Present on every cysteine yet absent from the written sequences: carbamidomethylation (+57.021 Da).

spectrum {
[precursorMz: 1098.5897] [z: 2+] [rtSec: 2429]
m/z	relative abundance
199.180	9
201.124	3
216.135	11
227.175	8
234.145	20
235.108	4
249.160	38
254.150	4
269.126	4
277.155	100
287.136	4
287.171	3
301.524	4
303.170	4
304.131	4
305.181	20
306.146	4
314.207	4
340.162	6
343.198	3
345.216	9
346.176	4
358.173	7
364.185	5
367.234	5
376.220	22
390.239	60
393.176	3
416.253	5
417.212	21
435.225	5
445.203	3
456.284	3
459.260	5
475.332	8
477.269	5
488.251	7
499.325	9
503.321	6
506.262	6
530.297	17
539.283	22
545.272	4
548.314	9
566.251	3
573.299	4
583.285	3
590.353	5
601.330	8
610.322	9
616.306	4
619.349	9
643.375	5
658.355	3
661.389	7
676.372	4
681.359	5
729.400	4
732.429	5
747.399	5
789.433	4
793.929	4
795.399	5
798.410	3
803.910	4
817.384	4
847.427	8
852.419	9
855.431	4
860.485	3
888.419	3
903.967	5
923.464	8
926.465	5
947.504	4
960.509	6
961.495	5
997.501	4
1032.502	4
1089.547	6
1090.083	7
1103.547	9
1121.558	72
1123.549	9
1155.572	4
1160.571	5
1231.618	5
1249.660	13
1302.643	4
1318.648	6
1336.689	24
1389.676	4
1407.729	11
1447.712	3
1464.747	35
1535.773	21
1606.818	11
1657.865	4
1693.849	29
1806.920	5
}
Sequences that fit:
* YLLISAAGASKPTAGNAAYAASK	0.99
PTMs: none
Theoretical neutral mass: 2195.1586 Da
Share of listed intensity explained: 70%
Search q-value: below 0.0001
Peak annotations:
234.15: y2
305.18: y3
376.22: y4
539.28: y5
610.32: y6
681.36: y7
795.40: y8
852.42: y9
923.46: y10
1121.56: y12
1249.66: y13
1336.69: y14
1407.73: y15
1464.75: y16
1535.77: y17
1606.82: y18
803.91: y18++
1693.85: y19
847.43: y19++
1806.92: y20
903.97: y20++
960.51: y21++
277.16: b2
390.24: b3
503.32: b4
590.35: b5
661.39: b6
732.43: b7
860.49: b9
947.50: b10
793.93: b17++
1657.87: b18
216.14: y2-H2O
287.17: y3-H2O
1103.55: y12-H2O
1447.71: y16-NH3
643.38: b6-H2O
249.16: a2
1090.08: prec-NH3++
199.18: internal LL-CO
201.12: internal IS
227.18: internal LL
235.11: internal AY
287.14: internal SAAG
306.15: internal AAY
314.21: internal LIS
343.20: internal ISAA
393.18: internal YAAS

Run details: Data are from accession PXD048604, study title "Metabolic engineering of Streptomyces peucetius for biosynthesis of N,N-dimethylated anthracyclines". Sample from Streptomyces peucetius subsp. caesius. Proteins were subjected to digestion with trypsin. Instrument: Q Exactive HF, HCD.